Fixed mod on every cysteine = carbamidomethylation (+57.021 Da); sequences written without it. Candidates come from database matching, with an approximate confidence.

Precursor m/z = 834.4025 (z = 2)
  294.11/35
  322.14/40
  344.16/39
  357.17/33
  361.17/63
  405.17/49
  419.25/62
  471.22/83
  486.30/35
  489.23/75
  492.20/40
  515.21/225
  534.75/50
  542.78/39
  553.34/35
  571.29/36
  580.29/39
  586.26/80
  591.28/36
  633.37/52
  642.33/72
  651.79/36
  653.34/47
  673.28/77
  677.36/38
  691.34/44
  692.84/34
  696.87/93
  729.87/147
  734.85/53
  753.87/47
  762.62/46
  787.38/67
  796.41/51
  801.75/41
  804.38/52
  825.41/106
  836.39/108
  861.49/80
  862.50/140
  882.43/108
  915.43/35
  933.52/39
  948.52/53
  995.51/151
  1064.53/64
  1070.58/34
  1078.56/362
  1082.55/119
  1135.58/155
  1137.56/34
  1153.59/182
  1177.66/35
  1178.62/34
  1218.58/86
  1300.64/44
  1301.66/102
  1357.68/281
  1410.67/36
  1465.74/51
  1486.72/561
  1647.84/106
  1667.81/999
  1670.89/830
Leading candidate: SDVTHK[hydroxyisobutyryl]QLSAFGEY, probability 0.90
Mods: hydroxyisobutyrylation on K6
Elemental formula: C74H110N18O26
Monoisotopic mass: 1666.7839 Da
Error: +3.9 ppm
Bonds covered: 8 of 13
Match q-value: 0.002
From protein: NADH dehydrogenase [ubiquinone] iron-sulfur protein 3, mitochondrial (Ndufs3, Q9DCT2)
Position in protein: 50-63
Taxon: Mus musculus
Measured neutral mass: 1666.790 Da
Order taken from the database: S1-D2, V3-Q7
Ion assignments:
515.21	y(4)
586.26	y(5)
673.28	y(6)
1465.74	y(12)
882.43	b(7)
995.51	b(8)
1082.55	b(9)
1153.59	b(10)
1300.64	b(11)
1357.68	b(12)
1486.72	b(13)
1064.53	b(9)-H2O
1135.58	b(10)-H2O
734.85	b(13)-H2O++
825.41	precursor-H2O++
405.17	internal-AFGE

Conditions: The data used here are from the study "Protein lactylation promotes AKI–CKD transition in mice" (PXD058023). The sample was prepared from Mus musculus. Sample details: material: kidney. Protease for the digest: trypsin. MS/MS acquired on timsTOF Pro. These are deconvoluted peaks, so an ion of higher charge, the precursor included, can appear at its 1+ m/z.